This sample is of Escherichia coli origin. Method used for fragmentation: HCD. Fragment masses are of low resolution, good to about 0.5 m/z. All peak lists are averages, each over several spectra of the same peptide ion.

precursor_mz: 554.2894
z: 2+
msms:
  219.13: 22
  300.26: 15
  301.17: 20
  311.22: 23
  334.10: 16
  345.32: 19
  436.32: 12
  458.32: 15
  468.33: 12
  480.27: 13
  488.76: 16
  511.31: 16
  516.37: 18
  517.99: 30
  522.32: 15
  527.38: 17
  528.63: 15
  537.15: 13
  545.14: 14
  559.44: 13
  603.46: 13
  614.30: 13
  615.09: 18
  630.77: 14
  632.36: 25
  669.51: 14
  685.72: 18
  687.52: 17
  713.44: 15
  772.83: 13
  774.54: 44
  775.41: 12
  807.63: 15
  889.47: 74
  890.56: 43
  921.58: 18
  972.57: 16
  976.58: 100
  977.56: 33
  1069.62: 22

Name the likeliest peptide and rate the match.
MSDSQTLVVK (prob. 0.99)

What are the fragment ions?
y3: 345.32
y4: 458.32
y5: 559.44
y6: 687.52
y7: 774.54
y8: 889.47
y9: 976.58
y9++: 488.76
b2: 219.13
b3: 334.10
y6-H2O: 669.51
b6-H2O: 632.36
y7 isotope: 775.41
y8 isotope: 890.56
y9 isotope: 977.56

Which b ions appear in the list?
b2 and b3.

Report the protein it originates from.
Glutamate 5-kinase (proB, P0A7B5), residues 1 to 10.

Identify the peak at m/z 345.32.
Peak m/z 345.32 -> y3: the last 3 residues (VVK), charge 1+.